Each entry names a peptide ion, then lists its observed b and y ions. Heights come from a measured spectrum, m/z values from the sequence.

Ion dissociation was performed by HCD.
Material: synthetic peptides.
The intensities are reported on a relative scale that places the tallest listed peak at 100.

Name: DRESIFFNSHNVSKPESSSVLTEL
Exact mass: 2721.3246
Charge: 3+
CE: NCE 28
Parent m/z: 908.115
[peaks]
132.102|11 y1
261.145|22 y2
362.192|44 y3
475.276|15 y4
601.294|15 b5
617.286|39 b10^2+
674.307|92 b11^2+
723.842|100 b12^2+
748.362|21 b6
831.405|75 b14^2+
895.431|17 b7
944.453|27 b16^2+
987.969|19 b17^2+
1009.474|21 b8
1031.485|11 b18^2+
1061.526|18 y19^2+
1061.536|18 y10
1075.001|25 b19^2+
1096.506|23 b9
1124.535|72 b20^2+
1181.077|71 b21^2+
1231.601|22 b22^2+

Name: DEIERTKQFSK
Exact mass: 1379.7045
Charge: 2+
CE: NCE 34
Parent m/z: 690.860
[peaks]
147.113|48 y1
234.145|100 y2
245.077|71 b2
381.213|67 y3
500.757|22 b8^2+
509.272|19 y4
568.825|35 y9^2+
574.291|30 b9^2+
617.807|17 b10^2+
633.346|43 y10^2+
643.305|19 b5
872.447|59 b7
1000.506|51 b8
1023.558|15 y8
1147.574|26 b9

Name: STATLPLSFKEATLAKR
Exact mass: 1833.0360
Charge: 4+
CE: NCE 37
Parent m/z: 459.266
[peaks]
175.119|50 y1
189.087|39 b2
244.171|6 y4^2+
294.695|4 y5^2+
303.214|13 y2
361.172|3 b4
374.251|41 y3
394.735|2 y7^2+
454.270|26 y12^3+
458.782|35 y8^2+
487.335|27 y4
532.317|20 y9^2+
575.833|71 y10^2+
588.383|37 y5
632.375|43 y11^2+
659.420|66 y6
680.901|87 y12^2+
737.443|6 y13^2+
788.462|100 y7
916.557|46 y8
1046.588|2 b10
1063.626|25 y9
1150.658|36 y10
1263.742|6 y11
1360.795|4 y12

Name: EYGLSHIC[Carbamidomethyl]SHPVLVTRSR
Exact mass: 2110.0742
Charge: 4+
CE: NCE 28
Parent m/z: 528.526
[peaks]
175.119|3 y1
293.113|3 b2
309.863|13 y8^3+
350.135|2 b3
355.549|1 y9^3+
366.230|3 y6^2+
415.764|4 y7^2+
437.903|7 y11^3+
464.290|75 y8^2+
475.598|10 y12^3+
521.284|36 y13^3+
532.820|4 y9^2+
550.295|68 y14^3+
576.336|10 y10^2+
587.990|6 y15^3+
606.997|100 y16^3+
646.328|1 b17^3+
656.351|28 y11^2+
661.351|13 y17^3+
712.893|24 y12^2+
781.423|3 y13^2+
824.939|3 y14^2+
927.573|1 y8

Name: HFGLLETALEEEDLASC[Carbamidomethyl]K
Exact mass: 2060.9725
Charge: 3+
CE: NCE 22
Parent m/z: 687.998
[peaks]
147.113|12 y1
307.143|15 y2
394.175|78 y3
399.711|11 b7^2+
435.229|32 b8^2+
455.240|6 b4
465.213|47 y4
491.771|38 b9^2+
540.729|6 y9^2+
556.293|24 b10^2+
568.324|9 b5
578.297|19 y5
597.271|19 y10^2+
620.814|19 b11^2+
632.790|7 y11^2+
683.314|7 y12^2+
685.335|10 b12^2+
693.324|41 y6
697.367|25 b6
742.849|33 b13^2+
798.414|24 b7
799.391|19 b14^2+
804.377|4 y14^2+
822.366|39 y7
834.909|15 b15^2+
869.452|100 b8
878.425|5 b16^2+
951.409|64 y8
982.536|52 b9
1080.451|71 y9
1111.578|22 b10
1193.535|21 y10
1240.621|4 b11
1264.573|4 y11
1484.690|12 b13